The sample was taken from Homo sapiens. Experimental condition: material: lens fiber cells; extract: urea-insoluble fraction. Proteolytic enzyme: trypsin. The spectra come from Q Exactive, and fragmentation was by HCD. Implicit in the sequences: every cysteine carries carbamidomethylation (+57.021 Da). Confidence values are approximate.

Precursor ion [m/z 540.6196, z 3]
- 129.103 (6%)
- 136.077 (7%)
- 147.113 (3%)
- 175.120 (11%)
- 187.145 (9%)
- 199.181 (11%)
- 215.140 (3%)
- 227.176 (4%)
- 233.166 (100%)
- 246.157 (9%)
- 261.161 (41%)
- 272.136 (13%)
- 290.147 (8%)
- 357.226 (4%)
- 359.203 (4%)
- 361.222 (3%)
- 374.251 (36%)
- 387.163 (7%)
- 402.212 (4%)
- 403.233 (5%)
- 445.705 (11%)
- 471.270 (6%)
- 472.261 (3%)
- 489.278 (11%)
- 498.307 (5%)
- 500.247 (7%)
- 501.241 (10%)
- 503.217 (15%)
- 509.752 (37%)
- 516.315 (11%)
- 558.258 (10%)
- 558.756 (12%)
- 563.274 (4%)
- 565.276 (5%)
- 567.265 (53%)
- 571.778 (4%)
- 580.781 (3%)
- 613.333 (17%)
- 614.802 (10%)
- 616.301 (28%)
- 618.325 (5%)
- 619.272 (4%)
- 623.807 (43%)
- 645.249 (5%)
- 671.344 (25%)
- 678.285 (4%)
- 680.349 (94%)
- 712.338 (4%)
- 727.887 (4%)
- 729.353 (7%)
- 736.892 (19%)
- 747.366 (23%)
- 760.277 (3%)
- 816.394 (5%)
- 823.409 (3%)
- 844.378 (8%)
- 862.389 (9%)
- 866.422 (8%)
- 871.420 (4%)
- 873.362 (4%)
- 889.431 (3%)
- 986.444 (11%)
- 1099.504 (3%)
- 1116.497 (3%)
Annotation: nothing assigned
ID: no peptide assigned